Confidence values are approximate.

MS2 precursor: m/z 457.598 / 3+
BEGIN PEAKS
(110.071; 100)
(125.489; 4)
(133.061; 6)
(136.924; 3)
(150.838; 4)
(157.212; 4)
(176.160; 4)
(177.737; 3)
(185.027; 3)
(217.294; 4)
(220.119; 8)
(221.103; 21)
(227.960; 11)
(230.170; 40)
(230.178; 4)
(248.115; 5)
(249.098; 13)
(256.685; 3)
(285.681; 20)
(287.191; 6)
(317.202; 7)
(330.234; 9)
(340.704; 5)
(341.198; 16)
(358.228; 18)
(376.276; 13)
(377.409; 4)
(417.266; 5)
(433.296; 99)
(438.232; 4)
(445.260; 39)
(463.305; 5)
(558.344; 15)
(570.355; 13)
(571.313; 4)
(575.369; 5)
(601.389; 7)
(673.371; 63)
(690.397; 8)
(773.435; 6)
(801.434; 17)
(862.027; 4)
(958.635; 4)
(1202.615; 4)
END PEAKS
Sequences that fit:
  [+229.1629]-SQLDQHGK[+229.1629] (confidence 99%)
Mods: a TMT 6/10/11-plex tag on the N-terminus and a TMT 6/10/11-plex tag on K8
Molecular formula: C53[13C]8H101N15[15N]2O18
Calculated monoisotopic mass: 1369.7720 Da
Bonds covered: 7 of 7
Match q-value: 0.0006
Protein's organism: Drosophila melanogaster
Order not shown by the fragments: none
Annotated peaks:
110.071,imm. H
230.170,intact tag
285.681,y3++
317.202,b1
341.198,y4-NH3++
376.276,y1
417.266,a2
433.296,y2
445.260,b2
558.344,b3
570.355,y3
673.371,b4
773.435,a5
801.434,b5

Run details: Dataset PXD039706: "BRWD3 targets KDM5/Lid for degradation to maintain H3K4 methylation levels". The sample was taken from Drosophila melanogaster. The sample: material: embryos; time: 18-24 h after egg laying; extract: anti-HA immunoprecipitation; mixed conditions: BRWD3-HA IP and Oregon-R control IP, 3 replicates each. Protease: trypsin. MS instrument: Orbitrap Fusion | fragmentation: HCD.